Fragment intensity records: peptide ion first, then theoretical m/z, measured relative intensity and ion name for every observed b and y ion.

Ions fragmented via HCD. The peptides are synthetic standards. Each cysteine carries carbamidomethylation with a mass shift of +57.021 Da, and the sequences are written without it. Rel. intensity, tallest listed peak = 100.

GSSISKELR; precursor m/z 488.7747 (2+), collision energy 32
145.0608 7.0 "b2"
175.1190 22.0 "y1"
232.0928 3.0 "b3"
273.1739 2.0 "y4²⁺"
288.2030 28.0 "y2"
316.6899 8.0 "y5²⁺"
345.1768 3.0 "b4"
373.2320 7.0 "y6²⁺"
416.7480 17.0 "y7²⁺"
417.2456 21.0 "y3"
460.2640 11.0 "y8²⁺"
545.3406 19.0 "y4"
632.3726 100.0 "y5"
689.3464 4.0 "b7"
745.4567 21.0 "y6"
832.4887 18.0 "y7"

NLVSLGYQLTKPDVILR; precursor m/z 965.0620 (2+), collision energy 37
175.1190 30.0 "y1"
228.1343 100.0 "b2"
288.2030 9.0 "y2"
327.2027 47.0 "b3"
401.2871 11.0 "y3"
414.2347 15.0 "b4"
500.3555 78.0 "y4"
527.8346 2.0 "y9²⁺"
584.3402 3.0 "b6"
615.3824 4.0 "y5"
673.3956 2.0 "y11²⁺"
701.9062 7.0 "y12²⁺"
712.4352 83.0 "y6"
758.4483 5.0 "y13²⁺"
801.9643 5.0 "y14²⁺"
840.5302 31.0 "y7"
941.5778 69.0 "y8"
1054.6619 50.0 "y9"
1182.7205 36.0 "y10"
1345.7838 29.0 "y11"
1402.8053 88.0 "y12"
1515.8893 21.0 "y13"
1602.9214 48.0 "y14"
1701.9897 8.0 "y15"

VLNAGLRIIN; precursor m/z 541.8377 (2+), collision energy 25
133.0608 9.0 "y1"
213.1598 41.0 "b2"
246.1448 5.0 "y2"
327.2027 18.0 "b3"
362.7269 7.0 "b7²⁺"
398.2398 11.0 "b4"
419.2689 16.0 "b8²⁺"
435.7614 9.0 "y8²⁺"
455.2613 2.0 "b5"
475.8109 7.0 "b9²⁺"
492.3035 6.0 "y9²⁺"
515.3300 8.0 "y4"
568.3453 1.0 "b6"
628.4141 7.0 "y5"
685.4355 45.0 "y6"
724.4464 6.0 "b7"
756.4727 27.0 "y7"
837.5305 22.0 "b8"
870.5156 100.0 "y8"
950.6146 11.0 "b9"
983.5997 8.0 "y9"

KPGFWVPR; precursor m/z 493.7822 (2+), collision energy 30
175.1190 5.0 "y1"
226.1550 10.0 "b2"
272.1717 9.0 "y2"
283.1765 1.0 "b3"
352.6976 1.0 "y5²⁺"
371.2401 6.0 "y3"
429.7347 43.0 "y7²⁺"
430.2449 22.0 "b4"
557.3195 18.0 "y4"
704.3879 14.0 "y5"
715.3926 4.0 "b6"
761.4093 48.0 "y6"
858.4621 100.0 "y7"

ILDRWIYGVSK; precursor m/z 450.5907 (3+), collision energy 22
147.1128 2.0 "y1"
227.1754 9.0 "b2"
234.1448 5.0 "y2"
277.1526 4.0 "y5²⁺"
333.2133 1.0 "y3"
342.6950 2.0 "b5²⁺"
390.2347 9.0 "y4"
399.2371 2.0 "b6²⁺"
504.7849 5.0 "y8²⁺"
553.2980 21.0 "y5"
562.2984 89.0 "y9²⁺"
618.8404 100.0 "y10²⁺"
666.3821 1.0 "y6"
684.3828 8.0 "b5"
797.4669 6.0 "b6"